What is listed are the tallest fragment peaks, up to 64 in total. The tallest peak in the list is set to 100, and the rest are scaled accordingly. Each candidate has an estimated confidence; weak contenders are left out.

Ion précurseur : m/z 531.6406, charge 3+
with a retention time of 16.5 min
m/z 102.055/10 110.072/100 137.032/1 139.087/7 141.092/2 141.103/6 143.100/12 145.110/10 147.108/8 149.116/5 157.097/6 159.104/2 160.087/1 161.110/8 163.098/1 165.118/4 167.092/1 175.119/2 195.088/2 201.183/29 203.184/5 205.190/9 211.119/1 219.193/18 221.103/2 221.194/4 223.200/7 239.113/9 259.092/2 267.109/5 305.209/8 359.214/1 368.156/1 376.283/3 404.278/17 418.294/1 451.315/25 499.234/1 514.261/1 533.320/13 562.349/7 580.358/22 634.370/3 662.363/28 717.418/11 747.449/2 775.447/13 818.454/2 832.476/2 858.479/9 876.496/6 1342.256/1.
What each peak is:
y1	451.32
y2	580.36
y3	717.42
y3^2+	359.21
y4	818.45
b1	404.28
b2	533.32
b3	662.36
b4	775.45
b5	876.50
y2-H2O	562.35
b5-H2O	858.48
a1	376.28
a3	634.37
a4	747.45
internal TH-CO	211.12
internal TH-H2O	221.10
internal TH	239.11
internal EE	259.09
internal HE	267.11
internal THE	368.16
Imm-E	102.06
Imm-H	110.07
cleaved tag	305.21
Match: (itraq8)-VEELTHEK(itraq8), 99%
Modifications: an iTRAQ 8-plex tag on the N-terminus and an iTRAQ 8-plex tag on K8 | Elemental formula: C56[13C]14H117N17[15N]2O22 | Theoretical neutral mass: 1591.9031 Da | Share of listed intensity explained: 66% | Bond coverage: 7 of 7 | From protein: Neuronal intermediate filament family member 1 (A0A3Q1FXX1) | Protein positions: 156-163 | Taxon: Acanthochromis polyacanthus | Measured neutral mass: 1591.900 Da | Order not shown by the fragments: none

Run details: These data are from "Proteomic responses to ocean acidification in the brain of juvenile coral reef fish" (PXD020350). Organism of origin: Acanthochromis polyacanthus. Experimental condition: material: whole brain; time: juvenile, 5 weeks old; extract: protein, tryptic peptides, SCX fractionated; mixed channels: control and elevated CO2 (short-term, long-term, inter-generational) for sensitive and tolerant parental phenotypes. Peptides were produced with trypsin as the protease. Acquisition was done on Q Exactive HF.